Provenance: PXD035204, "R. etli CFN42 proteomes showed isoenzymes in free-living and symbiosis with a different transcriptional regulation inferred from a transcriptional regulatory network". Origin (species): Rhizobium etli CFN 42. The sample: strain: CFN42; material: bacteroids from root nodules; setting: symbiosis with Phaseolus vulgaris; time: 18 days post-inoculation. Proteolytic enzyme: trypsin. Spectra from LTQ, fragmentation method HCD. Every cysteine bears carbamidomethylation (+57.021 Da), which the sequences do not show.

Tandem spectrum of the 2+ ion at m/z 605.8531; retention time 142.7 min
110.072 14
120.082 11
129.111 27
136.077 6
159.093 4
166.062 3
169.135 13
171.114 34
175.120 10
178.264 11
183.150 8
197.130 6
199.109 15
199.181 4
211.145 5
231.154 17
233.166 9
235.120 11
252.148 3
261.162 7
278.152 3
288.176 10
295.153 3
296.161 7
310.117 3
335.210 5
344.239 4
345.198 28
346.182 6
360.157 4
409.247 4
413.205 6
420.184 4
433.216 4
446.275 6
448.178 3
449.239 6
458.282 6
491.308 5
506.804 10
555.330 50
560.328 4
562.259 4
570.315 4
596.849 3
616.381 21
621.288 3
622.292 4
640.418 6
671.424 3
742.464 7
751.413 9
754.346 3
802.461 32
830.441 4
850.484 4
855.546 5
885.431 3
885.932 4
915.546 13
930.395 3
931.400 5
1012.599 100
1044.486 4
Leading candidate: TPPLWGIGLTR
Probability correct: 0.99
Mods: none
Formula: C57H91N15O14
Theoretical neutral mass: 1209.6870 Da
Mass error: +3.8 ppm
Backbone bonds with an ion: 7 of 10
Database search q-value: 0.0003
Measured neutral mass: 1209.692 Da
Order not shown by the fragments: G6-I7, G8-T10
Peak annotations: imm(W) (159.093), a2+ (171.114), y1+ (175.120), int. PL-CO (183.150), b2+ (199.109), int. PL (211.145), b3-H2O+ (278.152), b3+ (296.161), b4+ (409.247), y4+ (446.275), y9++ (506.804), y10++ (555.330), prec-H2O++ (596.849), y6+ (616.381), y7+ (802.461), y8+ (915.546), y9+ (1012.599)